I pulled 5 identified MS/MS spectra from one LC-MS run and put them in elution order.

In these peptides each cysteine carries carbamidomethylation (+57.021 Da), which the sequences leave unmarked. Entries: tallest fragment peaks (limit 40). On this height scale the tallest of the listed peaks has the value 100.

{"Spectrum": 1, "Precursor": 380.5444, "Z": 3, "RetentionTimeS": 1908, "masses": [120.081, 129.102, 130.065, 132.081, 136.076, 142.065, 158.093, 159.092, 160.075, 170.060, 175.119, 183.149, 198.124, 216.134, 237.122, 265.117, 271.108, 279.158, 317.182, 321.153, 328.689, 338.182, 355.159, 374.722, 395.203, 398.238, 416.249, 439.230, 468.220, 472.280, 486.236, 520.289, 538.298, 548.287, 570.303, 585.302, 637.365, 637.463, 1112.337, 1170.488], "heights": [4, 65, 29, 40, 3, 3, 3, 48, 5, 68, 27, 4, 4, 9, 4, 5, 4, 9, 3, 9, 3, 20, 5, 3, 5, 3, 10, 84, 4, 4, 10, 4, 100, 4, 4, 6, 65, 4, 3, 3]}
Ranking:
1. WTSKVVTYR (0.99)
Calculated monoisotopic mass: 1138.6135 Da; Protein: Matrilysin (MMP7, P09237); Taxon: Homo sapiens
Fragment assignments: 538.298 [y4], 439.230 [y3], 637.365 [y5], 159.092 [imm. W], 175.119 [y1], 338.182 [y2], 486.236 [b4-NH3], 416.249 [internal TSKV], 321.153 [y2-NH3], 216.134 [internal SK], 585.302 [b5-NH3], 265.117 [internal TY], 520.289 [y4-H2O], 237.122 [internal TY-CO], 198.124 [internal SK-H2O], 158.093 [y1-NH3], 317.182 [internal TSK], 374.722 [y6-NH3++], 136.076 [imm. Y]

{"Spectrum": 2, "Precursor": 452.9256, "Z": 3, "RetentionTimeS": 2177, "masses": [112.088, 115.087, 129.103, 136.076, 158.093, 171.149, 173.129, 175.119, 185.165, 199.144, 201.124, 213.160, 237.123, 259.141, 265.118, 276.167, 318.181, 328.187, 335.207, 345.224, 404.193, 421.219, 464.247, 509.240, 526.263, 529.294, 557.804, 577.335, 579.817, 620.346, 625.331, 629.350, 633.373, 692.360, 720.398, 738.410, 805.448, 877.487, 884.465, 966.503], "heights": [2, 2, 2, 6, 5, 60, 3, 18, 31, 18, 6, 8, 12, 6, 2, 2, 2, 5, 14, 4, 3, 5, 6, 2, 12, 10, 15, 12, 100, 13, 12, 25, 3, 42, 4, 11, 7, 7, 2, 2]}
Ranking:
1. VVTYRIVSYTR (0.99)
Calculated monoisotopic mass: 1355.7561 Da; Protein: Matrilysin (MMP7, P09237); Taxon: Homo sapiens
Fragment assignments: 579.817 [y9++], 171.149 [a2], 185.165 [internal IV-CO], 629.350 [y10++], 175.119 [y1], 199.144 [b2], 620.346 [y10-H2O++], 526.263 [y4], 237.123 [internal TY-CO], 625.331 [y5], 738.410 [y6], 529.294 [y8++], 213.160 [internal IV], 877.487 [y7-NH3], 259.141 [y2-NH3], 201.124 [internal VT], 136.076 [imm. Y], 158.093 [y1-NH3], 421.219 [y3-H2O], 720.398 [y6-H2O], 173.129 [internal VT-CO], 265.118 [internal TY], 276.167 [y2], 509.240 [y4-NH3], 112.088 [imm. R-NH3]

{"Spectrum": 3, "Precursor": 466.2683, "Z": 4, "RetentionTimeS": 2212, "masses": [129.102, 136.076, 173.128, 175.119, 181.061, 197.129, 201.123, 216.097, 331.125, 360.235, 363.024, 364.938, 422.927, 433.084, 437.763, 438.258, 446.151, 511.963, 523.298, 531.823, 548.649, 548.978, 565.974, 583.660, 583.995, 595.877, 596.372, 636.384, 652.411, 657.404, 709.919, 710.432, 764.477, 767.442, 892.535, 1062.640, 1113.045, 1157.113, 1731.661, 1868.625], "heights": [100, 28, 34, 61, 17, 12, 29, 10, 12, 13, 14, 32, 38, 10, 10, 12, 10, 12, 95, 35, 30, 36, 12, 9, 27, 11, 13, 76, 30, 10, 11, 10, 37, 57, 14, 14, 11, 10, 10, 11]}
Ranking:
1. LSQDDIKGIQKLYGKR (0.99)
Calculated monoisotopic mass: 1861.0421 Da; Protein: Matrilysin (MMP7, P09237); Taxon: Homo sapiens
Fragment assignments: 523.298 [y4], 636.384 [y5], 175.119 [y1], 767.442 [y13++], 764.477 [y6], 531.823 [y9++], 173.128 [a2], 652.411 [y11++], 201.123 [b2], 136.076 [imm. Y], 892.535 [y7], 1062.640 [y9], 360.235 [y3], 438.258 [y7-NH3++], 331.125 [internal SQD], 511.963 [y13+++], 595.877 [y10++], 446.151 [internal SQDD], 216.097 [internal SQ], 583.660 [y15+++]

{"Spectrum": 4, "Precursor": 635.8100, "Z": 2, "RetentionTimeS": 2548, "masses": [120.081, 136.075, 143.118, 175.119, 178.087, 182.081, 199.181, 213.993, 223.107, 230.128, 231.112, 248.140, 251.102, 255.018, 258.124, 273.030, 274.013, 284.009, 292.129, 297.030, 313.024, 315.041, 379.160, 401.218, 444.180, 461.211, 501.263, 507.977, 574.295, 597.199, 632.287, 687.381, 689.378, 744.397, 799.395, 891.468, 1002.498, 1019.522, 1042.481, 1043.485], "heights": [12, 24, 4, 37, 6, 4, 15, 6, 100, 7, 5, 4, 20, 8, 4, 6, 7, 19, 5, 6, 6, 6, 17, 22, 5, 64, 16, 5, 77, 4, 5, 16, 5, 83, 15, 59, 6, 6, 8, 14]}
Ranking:
1. SYQFGIIGNDR via the M+1 peak (0.90)
Calculated monoisotopic mass: 1268.6149 Da; Protein: 182 kDa tankyrase-1-binding protein (TNKS1BP1, Q9C0C2); Taxon: Homo sapiens
Fragment assignments: 223.107 [a2], 744.397 [y7], 574.295 [y5], 461.211 [y4], 891.468 [y8], 175.119 [y1], 136.075 [imm. Y], 251.102 [b2], 379.160 [b3], 501.263 [y9-H2O++], 687.381 [y6], 120.081 [imm. F], 1019.522 [y9], 1002.498 [y9-NH3], 444.180 [y4-NH3], 292.129 [internal YQ]

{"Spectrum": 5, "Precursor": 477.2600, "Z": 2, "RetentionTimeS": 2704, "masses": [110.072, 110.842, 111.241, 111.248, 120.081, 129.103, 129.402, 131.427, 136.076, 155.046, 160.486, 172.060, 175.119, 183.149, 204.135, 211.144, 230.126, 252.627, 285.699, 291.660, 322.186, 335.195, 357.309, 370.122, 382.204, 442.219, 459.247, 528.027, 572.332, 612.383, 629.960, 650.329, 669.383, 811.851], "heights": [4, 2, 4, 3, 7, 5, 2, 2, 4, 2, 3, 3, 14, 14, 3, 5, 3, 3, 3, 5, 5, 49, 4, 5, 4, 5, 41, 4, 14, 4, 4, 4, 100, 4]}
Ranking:
1. [Acetyl]-EIPLHFR (0.90)
Calculated monoisotopic mass: 952.5131 Da; Protein: Matrilysin (MMP7, P09237); Taxon: Homo sapiens
Fragment assignments: 669.383 [y5], 335.195 [y5++], 459.247 [y3], 183.149 [internal IP-CO], 572.332 [y4], 175.119 [y1], 120.081 [imm. F], 442.219 [y3-NH3], 322.186 [y2], 211.144 [internal IP], 110.072 [imm. H], 172.060 [b1]

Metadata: Organism(s): Homo sapiens. The peptides come from proteins digested with trypsin. Fragmentation mode: HCD.